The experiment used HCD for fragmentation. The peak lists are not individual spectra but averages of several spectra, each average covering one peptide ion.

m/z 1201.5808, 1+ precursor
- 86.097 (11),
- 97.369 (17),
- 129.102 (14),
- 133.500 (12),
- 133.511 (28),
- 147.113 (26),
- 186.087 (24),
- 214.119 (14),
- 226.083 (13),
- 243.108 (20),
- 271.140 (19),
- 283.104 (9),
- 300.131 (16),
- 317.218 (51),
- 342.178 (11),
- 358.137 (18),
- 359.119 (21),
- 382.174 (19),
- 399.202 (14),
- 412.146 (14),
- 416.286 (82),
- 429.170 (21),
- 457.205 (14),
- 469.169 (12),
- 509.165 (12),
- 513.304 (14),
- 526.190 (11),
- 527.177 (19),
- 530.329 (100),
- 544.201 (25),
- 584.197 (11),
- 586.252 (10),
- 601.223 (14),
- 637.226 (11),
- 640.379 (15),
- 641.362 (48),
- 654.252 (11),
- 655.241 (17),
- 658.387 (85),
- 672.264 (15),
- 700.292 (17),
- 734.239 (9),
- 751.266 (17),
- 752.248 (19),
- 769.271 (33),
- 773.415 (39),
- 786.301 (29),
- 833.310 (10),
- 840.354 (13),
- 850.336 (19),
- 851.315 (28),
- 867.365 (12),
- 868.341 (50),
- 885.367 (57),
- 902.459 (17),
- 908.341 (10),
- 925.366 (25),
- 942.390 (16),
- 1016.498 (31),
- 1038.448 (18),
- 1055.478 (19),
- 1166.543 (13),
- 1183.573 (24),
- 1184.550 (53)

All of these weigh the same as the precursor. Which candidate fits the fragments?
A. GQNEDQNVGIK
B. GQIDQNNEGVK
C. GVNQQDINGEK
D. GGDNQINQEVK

Pick A, GQNEDQNVGIK. Match counts for b and y ions: 17 for A, 4 for B, 4 for C and 2 for D.

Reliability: confident, 99%
Peak annotations:
86.097 imm. L/I
129.102 y1-H2O
147.113 y1
186.087 b2
214.119 internal-NV
243.108 internal-QN
271.140 internal-NVG
300.131 b3
317.218 y3
342.178 internal-QNV
358.137 internal-DQN
359.119 internal-NED
399.202 internal-QNVG
416.286 y4
429.170 b4
457.205 internal-DQNV
513.304 y5-NH3
526.190 b5-H2O
527.177 b5-NH3
530.329 y5
544.201 b5
641.362 y6-NH3
654.252 b6-H2O
658.387 y6
672.264 b6
769.271 b7-NH3
773.415 y7
786.301 b7
867.365 b8-H2O
868.341 b8-NH3
885.367 b8
902.459 y8
925.366 b9-NH3
942.390 b9
1016.498 y9
1038.448 b10-NH3
1055.478 b10
1183.573 p-H2O
1184.550 p-NH3